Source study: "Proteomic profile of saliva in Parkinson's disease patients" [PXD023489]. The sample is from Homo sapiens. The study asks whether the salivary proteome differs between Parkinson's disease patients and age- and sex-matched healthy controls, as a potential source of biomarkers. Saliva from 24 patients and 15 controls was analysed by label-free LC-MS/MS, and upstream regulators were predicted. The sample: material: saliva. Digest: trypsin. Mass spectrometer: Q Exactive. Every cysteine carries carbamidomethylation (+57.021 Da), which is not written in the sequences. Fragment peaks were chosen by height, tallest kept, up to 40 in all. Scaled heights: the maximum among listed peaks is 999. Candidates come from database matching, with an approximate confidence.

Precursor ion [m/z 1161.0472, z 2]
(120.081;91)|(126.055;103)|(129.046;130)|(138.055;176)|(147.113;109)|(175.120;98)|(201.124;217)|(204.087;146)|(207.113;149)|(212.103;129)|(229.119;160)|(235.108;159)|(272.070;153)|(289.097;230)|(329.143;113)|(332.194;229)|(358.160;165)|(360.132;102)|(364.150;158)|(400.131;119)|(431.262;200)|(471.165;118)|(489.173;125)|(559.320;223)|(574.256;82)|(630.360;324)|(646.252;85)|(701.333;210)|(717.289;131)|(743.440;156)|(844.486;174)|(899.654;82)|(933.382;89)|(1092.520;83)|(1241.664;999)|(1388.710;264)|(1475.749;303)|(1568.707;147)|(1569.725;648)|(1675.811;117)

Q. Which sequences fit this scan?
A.
#1 DIECQAESFPNWTLAQVGQK (99%)

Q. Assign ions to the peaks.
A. F immonium 120.08; y1 147.11; a2 201.12; int SF-CO 207.11; int PN 212.10; b2 229.12; int SF 235.11; int CQ 289.10; int QAE 329.14; y3 332.19; b3 358.16; int CQA 360.13; int ESF 364.15; y4 431.26; int ECQA 489.17; y5 559.32; y6 630.36; b5 646.25; b6 717.29; y7 743.44; y8 844.49; y11 1241.66; y13 1475.75